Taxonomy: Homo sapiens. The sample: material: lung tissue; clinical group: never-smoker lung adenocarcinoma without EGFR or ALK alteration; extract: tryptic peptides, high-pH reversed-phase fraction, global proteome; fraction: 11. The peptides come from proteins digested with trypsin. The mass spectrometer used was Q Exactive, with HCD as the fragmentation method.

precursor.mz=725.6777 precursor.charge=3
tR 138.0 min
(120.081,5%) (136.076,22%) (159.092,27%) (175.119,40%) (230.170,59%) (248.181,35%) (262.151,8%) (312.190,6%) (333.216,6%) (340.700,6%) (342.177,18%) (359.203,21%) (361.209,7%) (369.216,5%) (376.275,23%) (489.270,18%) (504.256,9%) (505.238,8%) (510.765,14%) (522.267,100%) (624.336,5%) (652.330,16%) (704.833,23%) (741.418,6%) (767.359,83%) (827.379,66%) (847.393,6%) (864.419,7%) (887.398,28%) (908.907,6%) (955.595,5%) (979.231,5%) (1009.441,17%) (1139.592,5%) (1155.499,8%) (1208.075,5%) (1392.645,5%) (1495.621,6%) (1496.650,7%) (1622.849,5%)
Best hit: [TMT6plex]-MQYDWSDRNLDYPSR
Estimated probability: 0.99
Mods: a TMT 6/10/11-plex tag on the N-terminus
Elemental formula: C92[13C]4H140N25[15N]O30S
Matched intensity: 77%
Backbone bonds with an ion: 10 of 14
Source protein: Periplakin (PPL, O60437)
Protein's organism: Homo sapiens
Neutral mass: 2174.011 Da
Residues whose order the peaks leave open: W5-D7, N9-D11
Fragment annotation:
(120.081,5%)[?] (136.076,22%)[immonium Y] (159.092,27%)[immonium W] (175.119,40%)[y1] (230.170,59%)[whole tag] (248.181,35%)[?] (262.151,8%)[y2] (312.190,6%)[?] (333.216,6%)[a1] (340.700,6%)[?] (342.177,18%)[y3-NH3] (359.203,21%)[y3] (361.209,7%)[b1] (369.216,5%)[?] (376.275,23%)[?] (489.270,18%)[b2] (504.256,9%)[y4-H2O] (505.238,8%)[y4-NH3] (510.765,14%)[y8^2+] (522.267,100%)[y4] (624.336,5%)[a3] (652.330,16%)[b3] (704.833,23%)[y11^2+] (741.418,6%)[?] (767.359,83%)[b4] (827.379,66%)[b11^2+] (847.393,6%)[y7-NH3] (864.419,7%)[y7] (887.398,28%)[?] (908.907,6%)[b12^2+] (955.595,5%)[?] (979.231,5%)[?] (1009.441,17%)[?] (1139.592,5%)[?] (1155.499,8%)[b7] (1208.075,5%)[?] (1392.645,5%)[?] (1495.621,6%)[?] (1496.650,7%)[?] (1622.849,5%)[?]